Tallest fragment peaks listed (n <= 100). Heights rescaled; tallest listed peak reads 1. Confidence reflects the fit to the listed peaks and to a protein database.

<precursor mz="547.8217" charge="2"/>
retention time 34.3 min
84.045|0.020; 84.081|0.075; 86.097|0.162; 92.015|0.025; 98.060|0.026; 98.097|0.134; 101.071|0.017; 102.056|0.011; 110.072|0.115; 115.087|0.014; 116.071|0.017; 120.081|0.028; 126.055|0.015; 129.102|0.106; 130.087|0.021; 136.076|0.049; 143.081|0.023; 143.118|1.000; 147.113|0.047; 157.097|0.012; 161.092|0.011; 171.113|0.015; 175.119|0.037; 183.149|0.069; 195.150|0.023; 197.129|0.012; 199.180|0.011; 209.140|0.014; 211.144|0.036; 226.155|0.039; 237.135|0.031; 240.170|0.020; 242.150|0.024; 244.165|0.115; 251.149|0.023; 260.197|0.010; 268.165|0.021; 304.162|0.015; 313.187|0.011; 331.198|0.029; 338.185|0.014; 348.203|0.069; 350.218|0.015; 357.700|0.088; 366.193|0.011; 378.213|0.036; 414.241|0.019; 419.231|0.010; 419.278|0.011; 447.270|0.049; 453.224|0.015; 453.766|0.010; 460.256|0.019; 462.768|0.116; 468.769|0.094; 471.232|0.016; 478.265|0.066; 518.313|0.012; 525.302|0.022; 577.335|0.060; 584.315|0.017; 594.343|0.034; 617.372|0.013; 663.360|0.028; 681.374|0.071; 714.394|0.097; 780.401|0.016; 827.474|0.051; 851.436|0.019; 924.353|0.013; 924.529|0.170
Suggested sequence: [Carbamidomethyl]-IPLHVFSPK
How sure: strong, 90%
Next best: none
Modified residues: carbamidomethylation on the N-terminus | Chemical formula: C53H83N13O12 | Error: +0.4 ppm | Protein match: PDZ and LIM domain 5 (PDLIM5, A0A4X1UEM1) | Residues: 286-294 | Precursor neutral mass: 1093.629 Da | Order taken from the database: none
Annotated peaks: imm K-NH3 (84.081); imm L/I (86.097); imm H (110.072); imm F (120.081); y1-H2O (129.102); y1-NH3 (130.087); a1 (143.118); y1 (147.113); b1 (171.113); internal PL-CO (183.149); internal HV-CO (209.140); internal PL (211.144); y2-H2O (226.155); internal HV (237.135); a2 (240.170); y2 (244.165); internal LH (251.149); b2 (268.165); y3-H2O (313.187); y3 (331.198); internal PLH (348.203); internal LHV (350.218); y6 2+ (357.700); y7 2+ (414.241); internal PLHV (447.270); y8-H2O 2+ (453.766); y4-H2O (460.256); y8 2+ (462.768); internal HVFS (471.232); y4 (478.265); b4 (518.313); y5 (577.335); internal PLHVF (594.343); b5 (617.372); internal PLHVFS (681.374); y6 (714.394); y7 (827.474); y8 (924.529)

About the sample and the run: The sample was sourced from Sus scrofa domesticus. Enzymatic digestion was performed using trypsin. Spectra were recorded on Q Exactive HF using HCD fragmentation.